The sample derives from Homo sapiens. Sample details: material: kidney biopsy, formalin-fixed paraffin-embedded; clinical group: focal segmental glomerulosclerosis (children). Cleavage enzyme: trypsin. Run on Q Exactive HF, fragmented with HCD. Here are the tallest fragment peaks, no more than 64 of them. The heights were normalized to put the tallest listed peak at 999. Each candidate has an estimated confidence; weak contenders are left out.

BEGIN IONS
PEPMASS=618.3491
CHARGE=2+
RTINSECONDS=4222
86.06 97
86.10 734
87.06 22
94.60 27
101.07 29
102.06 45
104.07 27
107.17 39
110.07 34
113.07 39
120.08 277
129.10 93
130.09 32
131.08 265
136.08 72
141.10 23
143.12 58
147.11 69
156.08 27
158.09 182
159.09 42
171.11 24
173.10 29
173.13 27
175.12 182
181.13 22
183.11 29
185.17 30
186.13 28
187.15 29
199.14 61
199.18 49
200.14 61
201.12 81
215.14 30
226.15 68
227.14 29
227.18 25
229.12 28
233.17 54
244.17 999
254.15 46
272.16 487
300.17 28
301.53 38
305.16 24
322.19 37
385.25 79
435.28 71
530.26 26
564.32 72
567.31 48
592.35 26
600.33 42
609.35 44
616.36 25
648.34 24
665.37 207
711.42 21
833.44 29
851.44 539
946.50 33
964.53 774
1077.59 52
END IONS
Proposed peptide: [+57.0215]-TLLWTELFR, 40%
Measured neutral mass: 1234.684 Da
Labelled peaks:
  86.10 imm. L/I
  102.06 imm. E
  120.08 imm. F
  131.08 a1
  158.09 y1-NH3
  159.09 imm. W
  175.12 y1
  244.17 a2
  254.15 b2-H2O
  272.16 b2
  300.17 int. LW
  305.16 y2-NH3
  322.19 y2
  385.25 b3
  435.28 y3
  564.32 y4
  609.35 p-H2O^2
  648.34 y5-NH3
  665.37 y5
  833.44 y6-H2O
  851.44 y6
  946.50 y7-H2O
  964.53 y7
  1077.59 y8